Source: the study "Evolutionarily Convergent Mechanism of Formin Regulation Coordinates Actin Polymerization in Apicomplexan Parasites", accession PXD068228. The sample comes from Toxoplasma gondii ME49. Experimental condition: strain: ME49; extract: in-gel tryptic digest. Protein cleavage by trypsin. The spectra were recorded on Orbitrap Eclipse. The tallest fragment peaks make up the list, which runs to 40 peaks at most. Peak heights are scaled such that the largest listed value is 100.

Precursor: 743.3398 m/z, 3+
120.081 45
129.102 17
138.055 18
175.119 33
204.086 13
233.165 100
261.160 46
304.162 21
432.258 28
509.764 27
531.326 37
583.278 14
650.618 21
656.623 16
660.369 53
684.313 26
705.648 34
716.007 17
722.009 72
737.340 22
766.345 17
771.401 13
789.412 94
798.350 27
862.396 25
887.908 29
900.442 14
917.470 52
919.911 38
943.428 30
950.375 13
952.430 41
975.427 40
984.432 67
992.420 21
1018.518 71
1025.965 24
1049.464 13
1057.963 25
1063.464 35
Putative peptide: LFEDKDEDAM(ox)TQEEVKER
ID confidence: 0.99
Monoisotopic mass: 2226.9951 Da | Precursor error: +1.1 ppm | Cleavages seen: 15 of 17 | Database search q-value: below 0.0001 | Source protein: U2 small nuclear ribonucleoprotein family protein, putative (TGME49_205010, S8F8W2) | Position in protein: 559-576 | Protein's organism: Toxoplasma gondii | Neutral mass: 2226.998 Da | Order taken from the database: D6-D8
Annotation: y(1) +R at 175.119 | y(2) +E at 304.162 | y(3) +K at 432.258 | y(4) +V at 531.326 | y(5) +E at 660.369 | y(6) +E at 789.412 | y(7) +Q at 917.470 | y(8) +T at 1018.518 | y(8)++ at 509.764 | y(9)++ +M(ox) at 583.278 | y(13)++ at 798.350 | y(14)++ +K at 862.396 | y(15)++ +D at 919.911 | y(16)++ +E at 984.432 | y(16)+++ at 656.623 | y(17)++ +F at 1057.963 | y(17)+++ at 705.648 | b(2) +LF at 261.160 | b(8) at 992.420 | b(9) +A at 1063.464 | y(6)-H2O at 771.401 | y(7)-NH3 at 900.442 | y(13)-CH4SO++ at 766.345 | y(15)-CH4SO++ at 887.908 | y(16)-CH4SO++ at 952.430 | y(16)-H2O++ at 975.427 | y(17)-CH4SO++ at 1025.965 | a(2) at 233.165 | precursor-CH4SO+++ at 722.009 | precursor-H2O+++ at 737.340 | F immonium at 120.081